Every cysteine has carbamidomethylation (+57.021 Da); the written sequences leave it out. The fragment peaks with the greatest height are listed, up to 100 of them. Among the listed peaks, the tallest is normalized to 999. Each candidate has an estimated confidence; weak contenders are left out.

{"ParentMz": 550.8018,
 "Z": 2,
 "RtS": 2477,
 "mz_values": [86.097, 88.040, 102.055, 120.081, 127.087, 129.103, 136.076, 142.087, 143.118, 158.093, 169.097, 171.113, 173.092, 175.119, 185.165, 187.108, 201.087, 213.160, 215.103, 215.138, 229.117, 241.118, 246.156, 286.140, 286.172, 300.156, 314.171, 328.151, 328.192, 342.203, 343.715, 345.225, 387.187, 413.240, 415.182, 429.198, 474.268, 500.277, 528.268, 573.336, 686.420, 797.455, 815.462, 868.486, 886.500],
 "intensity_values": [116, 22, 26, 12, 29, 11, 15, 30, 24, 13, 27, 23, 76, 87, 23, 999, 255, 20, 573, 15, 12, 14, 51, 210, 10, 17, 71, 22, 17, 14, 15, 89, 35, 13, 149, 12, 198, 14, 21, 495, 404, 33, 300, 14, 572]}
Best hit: DVAEIVEVAR
Posterior probability: 0.99
PTMs: none
Mass error: +1.6 ppm
Backbone bonds with an ion: 8 of 9
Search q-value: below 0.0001
Protein: Acetolactate synthase small subunit (ilvN, A0A6L9JLP6)
Taxon: Photorhabdus laumondii
Neutral mass: 1099.589 Da
Fragment annotation:
ion	m/z
y1+	175.119
y2+	246.156
y3+	345.225
y4+	474.268
y5+	573.336
y6+	686.420
y6++	343.715
y7+	815.462
y8+	886.500
b2+	215.103
b3+	286.140
b4+	415.182
b5+	528.268
y1-NH3+	158.093
y7-H2O+	797.455
y8-H2O+	868.486
a1+	88.040
a2+	187.108
a4+	387.187
a5+	500.277
int VA-CO	143.118
int VA	171.113
int AE-CO	173.092
int IV-CO	185.165
int AE	201.087
int IV	213.160
int VE	229.117
int VAE	300.156
int AEI	314.171
int VEV	328.192
int EIV	342.203
int VAEI	413.240
imm(L/I)	86.097
imm(E)	102.055

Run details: The sample was sourced from Photorhabdus laumondii. Enzyme: trypsin. Instrument used: Q Exactive.